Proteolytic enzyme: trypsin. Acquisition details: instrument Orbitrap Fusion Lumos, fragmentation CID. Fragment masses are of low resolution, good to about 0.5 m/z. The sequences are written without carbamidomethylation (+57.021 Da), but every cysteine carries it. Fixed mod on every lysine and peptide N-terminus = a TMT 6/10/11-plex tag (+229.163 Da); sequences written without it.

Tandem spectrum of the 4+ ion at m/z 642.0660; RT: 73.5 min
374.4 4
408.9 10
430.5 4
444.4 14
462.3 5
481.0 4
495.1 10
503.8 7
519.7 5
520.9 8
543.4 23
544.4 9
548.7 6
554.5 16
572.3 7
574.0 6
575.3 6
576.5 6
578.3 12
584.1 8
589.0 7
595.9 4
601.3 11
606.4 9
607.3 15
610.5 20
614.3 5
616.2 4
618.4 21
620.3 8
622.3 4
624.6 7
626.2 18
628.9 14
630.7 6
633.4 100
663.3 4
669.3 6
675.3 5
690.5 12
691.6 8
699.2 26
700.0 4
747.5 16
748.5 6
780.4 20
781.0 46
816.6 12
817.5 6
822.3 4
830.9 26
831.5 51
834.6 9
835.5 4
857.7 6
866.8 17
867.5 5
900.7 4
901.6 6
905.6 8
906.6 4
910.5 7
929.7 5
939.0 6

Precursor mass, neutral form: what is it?
2564.235 Da. Working: subtract the proton mass 1.00728 from the m/z, then multiply by 4.

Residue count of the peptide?
Its length is 21 residues.

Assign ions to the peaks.
y4: 462.3
y8: 900.7
y12²⁺: 699.2
y13²⁺: 780.4
y14²⁺: 830.9
y14³⁺: 554.5
y15²⁺: 866.8
y15³⁺: 578.3
y16³⁺: 607.3
y17³⁺: 626.2
b3: 543.4
b4: 690.5
b5: 747.5
b6: 834.6
b7: 905.6
b6-H2O: 816.6
b3 isotope: 544.4
b5 isotope: 748.5
b6-H2O isotope: 817.5
b6 isotope: 835.5
b7 isotope: 906.6

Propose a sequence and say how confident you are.
  VVDFGSATYDDEHHSTLVSTR | 0.99